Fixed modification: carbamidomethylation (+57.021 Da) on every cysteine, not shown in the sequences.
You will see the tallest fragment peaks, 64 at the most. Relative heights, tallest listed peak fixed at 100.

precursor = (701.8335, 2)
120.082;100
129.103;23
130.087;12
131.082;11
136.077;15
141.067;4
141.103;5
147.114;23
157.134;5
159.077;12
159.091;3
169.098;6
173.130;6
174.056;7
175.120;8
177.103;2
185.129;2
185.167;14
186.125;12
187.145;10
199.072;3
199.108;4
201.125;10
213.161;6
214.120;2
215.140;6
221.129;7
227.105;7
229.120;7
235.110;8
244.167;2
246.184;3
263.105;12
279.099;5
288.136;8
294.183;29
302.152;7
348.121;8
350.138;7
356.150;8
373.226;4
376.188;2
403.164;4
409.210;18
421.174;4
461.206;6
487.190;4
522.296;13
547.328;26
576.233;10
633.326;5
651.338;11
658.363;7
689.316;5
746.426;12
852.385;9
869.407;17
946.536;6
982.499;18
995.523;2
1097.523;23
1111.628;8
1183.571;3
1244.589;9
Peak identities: 147.11 = y1 +K; 294.18 = y2 +F; 409.21 = y3 +D; 522.30 = y4 +L; 651.34 = y5 +E; 869.41 = y6 +W[+31.9898]; 982.50 = y7 +L; 1097.52 = y8 +D; 1244.59 = y9 +F; 159.08 = b2 +GT; 421.17 = b4 +FD; 129.10 = y1-18; 130.09 = y1-17; 633.33 = y5-18; 852.39 = y6-17; 141.07 = b2-18; 288.14 = b3-18; 403.16 = b4-18; 131.08 = a2; 201.13 = internal DL-28; 229.12 = internal DL; 235.11 = internal FD-28; 263.11 = internal FD; 348.12 = internal W[+31.9898]E; 376.19 = internal FDL; 461.21 = internal LW[+31.9898]E; 576.23 = internal DLW[+31.9898]E; 120.08 = imm. F; 159.09 = imm. W
Best hit: GTFDLW[+31.9898]ELDFK (prob. 0.90)
PTMs: dioxidation on W6
Intensity explained: 64%
Backbone bonds with an ion: 9 of 10
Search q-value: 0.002
Measured neutral mass: 1401.652 Da

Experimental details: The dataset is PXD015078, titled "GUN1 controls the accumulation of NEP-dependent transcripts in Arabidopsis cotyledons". Species sampled: Arabidopsis thaliana. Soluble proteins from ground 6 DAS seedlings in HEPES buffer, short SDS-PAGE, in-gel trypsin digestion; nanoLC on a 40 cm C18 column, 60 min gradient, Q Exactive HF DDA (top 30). Sample conditions: strain: Col-0; genotype: wild type; material: seedlings (cotyledons); treatment: lincomycin; time: 6 days after sowing; extract: soluble protein fraction. Digestion: trypsin.